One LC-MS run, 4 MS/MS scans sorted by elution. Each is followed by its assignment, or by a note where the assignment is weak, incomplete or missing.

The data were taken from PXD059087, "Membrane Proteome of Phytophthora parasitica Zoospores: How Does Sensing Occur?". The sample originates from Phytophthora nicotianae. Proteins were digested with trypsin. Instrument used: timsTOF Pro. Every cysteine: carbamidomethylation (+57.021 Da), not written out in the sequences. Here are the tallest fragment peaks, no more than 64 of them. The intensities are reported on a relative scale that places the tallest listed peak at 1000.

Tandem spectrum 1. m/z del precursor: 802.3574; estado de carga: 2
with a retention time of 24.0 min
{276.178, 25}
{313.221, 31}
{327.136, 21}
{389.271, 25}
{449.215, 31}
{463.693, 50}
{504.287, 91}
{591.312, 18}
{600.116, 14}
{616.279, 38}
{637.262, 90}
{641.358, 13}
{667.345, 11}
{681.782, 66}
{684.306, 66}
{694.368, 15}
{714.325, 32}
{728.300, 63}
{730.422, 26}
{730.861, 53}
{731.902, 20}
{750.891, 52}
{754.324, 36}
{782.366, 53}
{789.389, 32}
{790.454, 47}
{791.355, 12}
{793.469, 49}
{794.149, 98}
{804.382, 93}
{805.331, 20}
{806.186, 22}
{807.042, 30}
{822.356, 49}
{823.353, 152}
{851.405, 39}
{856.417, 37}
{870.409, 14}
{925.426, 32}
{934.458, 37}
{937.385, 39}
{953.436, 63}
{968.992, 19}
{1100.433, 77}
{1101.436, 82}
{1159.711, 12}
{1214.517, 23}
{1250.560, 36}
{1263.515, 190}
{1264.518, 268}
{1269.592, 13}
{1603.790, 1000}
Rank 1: GAIVYYDGQMN[+0.9840]DTR, 0.80 / something else, 0.20
Explained peaks:
m/z 504.287: b5
m/z 637.262: y5
m/z 667.345: b6
m/z 681.782: y11^2
m/z 782.366: b7
m/z 822.356: y7
m/z 937.385: y8
m/z 1100.433: y9
m/z 1101.436: y9 M+1
m/z 1263.515: y10
m/z 1264.518: y10 M+1

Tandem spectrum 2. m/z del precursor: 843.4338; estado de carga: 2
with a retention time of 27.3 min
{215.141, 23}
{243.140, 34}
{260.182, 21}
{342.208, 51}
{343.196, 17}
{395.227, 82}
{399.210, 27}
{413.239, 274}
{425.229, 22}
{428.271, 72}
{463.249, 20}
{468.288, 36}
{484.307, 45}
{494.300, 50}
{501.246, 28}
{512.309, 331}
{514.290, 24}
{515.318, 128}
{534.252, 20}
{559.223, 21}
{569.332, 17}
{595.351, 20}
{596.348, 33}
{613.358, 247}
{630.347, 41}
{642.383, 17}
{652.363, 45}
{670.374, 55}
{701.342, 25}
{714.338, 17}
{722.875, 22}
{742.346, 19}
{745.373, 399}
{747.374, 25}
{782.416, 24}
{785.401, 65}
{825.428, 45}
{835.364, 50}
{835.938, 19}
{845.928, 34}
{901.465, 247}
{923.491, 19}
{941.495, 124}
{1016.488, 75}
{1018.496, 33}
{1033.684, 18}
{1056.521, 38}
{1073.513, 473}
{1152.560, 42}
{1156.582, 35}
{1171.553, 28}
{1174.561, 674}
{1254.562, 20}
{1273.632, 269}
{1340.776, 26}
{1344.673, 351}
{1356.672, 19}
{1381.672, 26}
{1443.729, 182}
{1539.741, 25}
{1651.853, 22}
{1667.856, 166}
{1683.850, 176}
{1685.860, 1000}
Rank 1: EIVAVTGDGVN[+0.9840]DSPALK, 0.99
Explained peaks:
m/z 215.141: a2
m/z 342.208: b3
m/z 395.227: b4-H2O
m/z 413.239: b4
m/z 494.300: b5-H2O
m/z 512.309: b5
m/z 515.318: y5
m/z 595.351: b6-H2O
m/z 613.358: b6
m/z 630.347: y6
m/z 642.383: a7
m/z 652.363: b7-H2O
m/z 670.374: b7
m/z 745.373: y7
m/z 785.401: b8
m/z 901.465: y9
m/z 923.491: b10-H2O
m/z 941.495: b10
m/z 1016.488: y10
m/z 1056.521: b11
m/z 1073.513: y11
m/z 1171.553: b12
m/z 1174.561: y12
m/z 1273.632: y13
m/z 1344.673: y14
m/z 1443.729: y15
m/z 1539.741: b16
m/z 1685.860: precursor

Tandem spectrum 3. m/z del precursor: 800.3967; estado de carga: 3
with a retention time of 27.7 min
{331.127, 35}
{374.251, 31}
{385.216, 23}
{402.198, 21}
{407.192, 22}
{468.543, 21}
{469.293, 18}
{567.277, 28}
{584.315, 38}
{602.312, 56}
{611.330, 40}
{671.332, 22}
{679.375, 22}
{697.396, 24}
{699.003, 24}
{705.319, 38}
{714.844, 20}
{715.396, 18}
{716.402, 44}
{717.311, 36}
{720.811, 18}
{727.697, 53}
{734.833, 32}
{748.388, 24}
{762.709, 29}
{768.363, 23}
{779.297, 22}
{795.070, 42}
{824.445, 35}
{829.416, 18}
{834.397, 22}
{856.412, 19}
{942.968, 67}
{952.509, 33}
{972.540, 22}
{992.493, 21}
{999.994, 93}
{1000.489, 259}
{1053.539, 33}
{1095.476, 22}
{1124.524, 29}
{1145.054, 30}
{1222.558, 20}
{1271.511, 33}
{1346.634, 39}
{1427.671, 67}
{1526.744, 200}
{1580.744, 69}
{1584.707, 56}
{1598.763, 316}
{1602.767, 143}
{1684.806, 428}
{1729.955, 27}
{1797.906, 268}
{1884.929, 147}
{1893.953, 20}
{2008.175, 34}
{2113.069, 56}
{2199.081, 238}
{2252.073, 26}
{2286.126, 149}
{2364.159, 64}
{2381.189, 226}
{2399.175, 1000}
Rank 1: ISSINSISAVCE[+14.0157]ATGANVHEVAR, 0.85 / something else, 0.15
Explained peaks:
m/z 402.198: internal SSIN
m/z 584.315: b6-H2O
m/z 602.312: b6
m/z 611.330: y5
m/z 697.396: b7-H2O
m/z 715.396: b7
m/z 762.709: y22^3
m/z 824.445: y7
m/z 834.397: y16-NH3^2
m/z 942.968: y18^2
m/z 952.509: y9
m/z 972.540: b10
m/z 999.994: y19^2
m/z 1053.539: y10
m/z 1427.671: y13
m/z 1526.744: y14
m/z 1580.744: y15-NH3
m/z 1684.806: y16
m/z 1797.906: y17
m/z 1884.929: y18
m/z 2199.081: y21
m/z 2286.126: y22

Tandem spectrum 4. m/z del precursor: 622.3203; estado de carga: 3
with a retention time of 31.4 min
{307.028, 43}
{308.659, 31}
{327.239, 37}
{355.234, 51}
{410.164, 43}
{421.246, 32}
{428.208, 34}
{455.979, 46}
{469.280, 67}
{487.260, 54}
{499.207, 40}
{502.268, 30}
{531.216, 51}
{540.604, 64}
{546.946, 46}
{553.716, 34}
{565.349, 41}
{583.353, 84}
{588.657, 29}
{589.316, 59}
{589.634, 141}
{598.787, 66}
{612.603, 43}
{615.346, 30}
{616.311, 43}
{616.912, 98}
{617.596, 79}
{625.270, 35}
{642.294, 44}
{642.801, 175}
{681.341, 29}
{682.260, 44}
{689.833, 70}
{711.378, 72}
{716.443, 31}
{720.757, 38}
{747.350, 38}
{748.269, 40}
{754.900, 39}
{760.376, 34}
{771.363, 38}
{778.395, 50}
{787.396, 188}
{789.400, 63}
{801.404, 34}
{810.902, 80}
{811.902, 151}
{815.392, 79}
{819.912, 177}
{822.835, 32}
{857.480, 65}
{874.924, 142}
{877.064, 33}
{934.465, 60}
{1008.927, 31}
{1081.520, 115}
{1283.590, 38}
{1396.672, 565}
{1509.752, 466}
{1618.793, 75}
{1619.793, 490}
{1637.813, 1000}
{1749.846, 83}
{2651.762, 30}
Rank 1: VQQLLSDFFN[+0.9840]GKEPNK, 0.95
Explained peaks:
m/z 355.234: internal QLL
m/z 469.280: b4
m/z 487.260: y4
m/z 598.787: y10^2
m/z 615.346: y5
m/z 616.311: precursor-H2O^3
m/z 642.294: y11^2
m/z 681.341: b12-NH3^2
m/z 689.833: y12-H2O^2
m/z 787.396: y7
m/z 810.902: y14-NH3^2
m/z 874.924: y15-NH3^2
m/z 934.465: y8
m/z 1081.520: y9
m/z 1283.590: y11
m/z 1396.672: y12
m/z 1509.752: y13
m/z 1619.793: y14-H2O
m/z 1637.813: y14